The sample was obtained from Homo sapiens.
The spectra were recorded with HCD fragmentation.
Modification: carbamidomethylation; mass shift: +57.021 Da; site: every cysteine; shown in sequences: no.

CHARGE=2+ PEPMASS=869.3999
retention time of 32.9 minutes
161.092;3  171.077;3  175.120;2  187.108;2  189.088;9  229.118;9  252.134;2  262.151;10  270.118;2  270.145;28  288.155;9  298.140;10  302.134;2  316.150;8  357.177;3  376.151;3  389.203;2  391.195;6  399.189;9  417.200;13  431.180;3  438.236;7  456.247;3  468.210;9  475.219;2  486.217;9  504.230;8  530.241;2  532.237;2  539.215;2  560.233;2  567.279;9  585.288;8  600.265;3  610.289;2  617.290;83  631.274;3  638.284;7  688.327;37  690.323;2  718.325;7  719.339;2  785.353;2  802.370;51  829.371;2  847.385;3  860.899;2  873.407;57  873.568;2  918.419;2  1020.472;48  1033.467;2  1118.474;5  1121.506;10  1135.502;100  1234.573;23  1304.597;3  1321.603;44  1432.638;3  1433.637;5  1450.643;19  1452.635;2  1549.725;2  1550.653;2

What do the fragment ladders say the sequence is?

The precursor m/z of 869.3999 at charge 2+ translates to a neutral mass of 1736.785 Da.

y series, read from the C-terminus, starting from water plus a proton (19.018):
y1 175.120: +156.102 = R
y2 262.151: +87.031 = S
y3 391.195: +129.044 = E
y5 617.290: +226.095 = a gap that could be E + P
y6 688.327: +71.037 = A
y7 802.370: +114.043 = N
y8 873.407: +71.037 = A
y9 1020.472: +147.065 = F
y10 1135.502: +115.030 = D
y11 1234.573: +99.071 = V
y12 1321.603: +87.030 = S
y13 1450.643: +129.040 = E
y14 1549.725: +99.082 = V
Spacing between the final y ion and MH+: 188.07 = a gap that could be G + M, or S + T

The b-ion series, read from the N-terminus, with a start of 1.007 (one proton):
b2 189.088: +188.081 = a gap that could be G + M, or S + T
b3 288.155: +99.067 = V
b4 417.200: +129.045 = E
b5 504.230: +87.030 = S
b7 718.325: +214.095 = a gap that could be D + V
b? 1121.506: +403.181 = a gap that this step does not resolve

Combined: [188.081]VESVDFANA[226.095]ESR. These steps give only the mass of each gap.

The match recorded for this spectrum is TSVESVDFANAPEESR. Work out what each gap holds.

188.081 = TS (calculated 188.080)
226.095 = PE (calculated 226.095)
The whole peptide comes to 1736.785 Da, against 1736.785 measured.

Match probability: 0.99
Peak assignments:
175.120,y1 +R
262.151,y2 +S
391.195,y3 +E
617.290,y5 +PE
688.327,y6 +A
802.370,y7 +N
873.407,y8 +A
1020.472,y9 +F
1135.502,y10 +D
1234.573,y11 +V
1321.603,y12 +S
1450.643,y13 +E
1549.725,y14 +V
189.088,b2 +TS
288.155,b3 +V
417.200,b4 +E
504.230,b5 +S
718.325,b7 +VD
1121.506,b11
600.265,y5-NH3
1118.474,y10-NH3
1432.638,y13-H2O
171.077,b2-H2O
270.145,b3-H2O
399.189,b4-H2O
486.217,b5-H2O
585.288,b6-H2O
847.385,b8-H2O
918.419,b9-H2O
161.092,a2
389.203,a4
187.108,internal SV
229.118,internal VE
298.140,internal APE
302.134,internal SVD
316.150,internal SVE
431.180,internal ESVD